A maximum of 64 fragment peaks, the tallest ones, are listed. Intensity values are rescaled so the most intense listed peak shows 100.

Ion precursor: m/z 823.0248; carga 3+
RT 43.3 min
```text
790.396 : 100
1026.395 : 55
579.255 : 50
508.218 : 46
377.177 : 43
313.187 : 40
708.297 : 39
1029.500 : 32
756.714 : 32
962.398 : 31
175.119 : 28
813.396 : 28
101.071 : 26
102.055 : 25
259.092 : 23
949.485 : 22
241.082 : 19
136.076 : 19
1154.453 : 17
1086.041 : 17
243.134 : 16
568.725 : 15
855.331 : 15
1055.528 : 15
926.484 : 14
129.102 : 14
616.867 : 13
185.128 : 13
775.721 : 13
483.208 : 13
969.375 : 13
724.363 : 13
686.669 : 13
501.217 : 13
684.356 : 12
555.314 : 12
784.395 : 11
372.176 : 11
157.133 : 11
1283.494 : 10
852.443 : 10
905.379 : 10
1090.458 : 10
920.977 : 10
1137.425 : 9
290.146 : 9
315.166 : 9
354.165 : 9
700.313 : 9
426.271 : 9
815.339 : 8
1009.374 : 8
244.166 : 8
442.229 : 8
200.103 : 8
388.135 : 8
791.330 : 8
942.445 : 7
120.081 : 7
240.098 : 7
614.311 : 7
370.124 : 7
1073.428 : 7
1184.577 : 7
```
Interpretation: IAQLEEELEEEQGNM[Oxidation]EAMSDR, probability 99%
Mods: oxidation on M15
Elemental formula: C98H159N27O43S2
Monoisotopic mass: 2466.0526 Da
Precursor error: -0.0 ppm
Intensity explained: 65%
Protein match: Myosin-11 (MYH11, P35749)
Protein positions: 1738-1758
Taxon: Homo sapiens
Order not shown by the fragments: I1-A2
Matched peaks:
| m/z | ion |
|---|---|
| 101.071 | Imm-Q |
| 102.055 | Imm-E |
| 157.133 | a2 |
| 175.119 | y1 |
| 185.128 | b2 |
| 200.103 | internal AQ |
| 241.082 | internal EE-H2O |
| 243.134 | internal LE |
| 259.092 | internal EE |
| 290.146 | y2 |
| 313.187 | b3 |
| 354.165 | internal LEE-H2O |
| 370.124 | internal EEE-H2O |
| 372.176 | internal LEE |
| 377.177 | y3 |
| 388.135 | internal EEE |
| 426.271 | b4 |
| 442.229 | internal AQLE |
| 501.217 | internal LEEE |
| 508.218 | y4 |
| 555.314 | b5 |
| 568.725 | y10-H2O^2+ |
| 579.255 | y5 |
| 684.356 | b6 |
| 708.297 | y6 |
| 791.330 | y7-CH4SO |
| 813.396 | b7 |
| 855.331 | y7 |
| 905.379 | y8-CH4SO |
| 926.484 | b8 |
| 962.398 | y9-CH4SO |
| 969.375 | y8 |
| 1009.374 | y9-NH3 |
| 1026.395 | y9 |
| 1055.528 | b9 |
| 1090.458 | y10-CH4SO |
| 1137.425 | y10-NH3 |
| 1154.453 | y10 |
| 1184.577 | b10 |
| 1283.494 | y11 |

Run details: Sample source (organism): Homo sapiens. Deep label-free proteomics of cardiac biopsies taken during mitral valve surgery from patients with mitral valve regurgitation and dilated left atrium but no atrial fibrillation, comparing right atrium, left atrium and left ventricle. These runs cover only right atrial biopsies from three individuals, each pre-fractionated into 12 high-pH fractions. Sample details: material: right atrium biopsy; clinical group: mitral valve regurgitation; fraction: 7. For digestion, trypsin was used. These are HCD spectra acquired on Q Exactive.